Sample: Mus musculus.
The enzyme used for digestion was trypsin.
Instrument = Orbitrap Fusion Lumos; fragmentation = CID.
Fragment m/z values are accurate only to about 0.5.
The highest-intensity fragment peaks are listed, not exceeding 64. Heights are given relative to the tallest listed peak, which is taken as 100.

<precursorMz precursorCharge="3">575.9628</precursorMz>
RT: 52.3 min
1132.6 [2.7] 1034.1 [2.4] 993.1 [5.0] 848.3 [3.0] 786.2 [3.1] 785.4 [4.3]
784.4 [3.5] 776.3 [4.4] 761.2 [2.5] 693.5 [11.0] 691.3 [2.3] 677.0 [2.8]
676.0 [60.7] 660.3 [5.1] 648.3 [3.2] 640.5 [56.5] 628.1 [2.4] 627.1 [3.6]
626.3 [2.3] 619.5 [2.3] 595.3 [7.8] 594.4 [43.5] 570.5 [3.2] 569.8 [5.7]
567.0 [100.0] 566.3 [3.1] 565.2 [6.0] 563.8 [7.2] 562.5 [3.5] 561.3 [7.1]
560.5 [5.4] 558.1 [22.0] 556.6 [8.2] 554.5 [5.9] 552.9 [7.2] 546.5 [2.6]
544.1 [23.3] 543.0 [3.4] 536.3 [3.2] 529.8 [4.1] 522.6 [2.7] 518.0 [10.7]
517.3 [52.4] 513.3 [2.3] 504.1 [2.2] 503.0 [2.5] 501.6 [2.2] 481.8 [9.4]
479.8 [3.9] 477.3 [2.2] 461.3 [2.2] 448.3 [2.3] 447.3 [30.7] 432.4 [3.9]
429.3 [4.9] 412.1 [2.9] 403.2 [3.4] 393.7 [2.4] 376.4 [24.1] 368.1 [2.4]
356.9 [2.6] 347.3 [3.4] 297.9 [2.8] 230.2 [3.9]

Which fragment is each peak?
376.4 (y1) | 447.3 (y2) | 594.4 (y3) | 693.5 (y4) | 554.5 (y8++) | 368.1 (b3) | 619.5 (b6) | 481.8 (b9++) | 517.3 (b10++) | 1132.6 (b11) | 567.0 (b11++) | 640.5 (b12++) | 676.0 (b13++) | 558.1 (b11-H2O++) | 448.3 (y2 isotope) | 595.3 (y3 isotope)

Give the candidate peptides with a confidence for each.
HETHGGEDVAVFAK(+229.16)
Estimated confidence: confident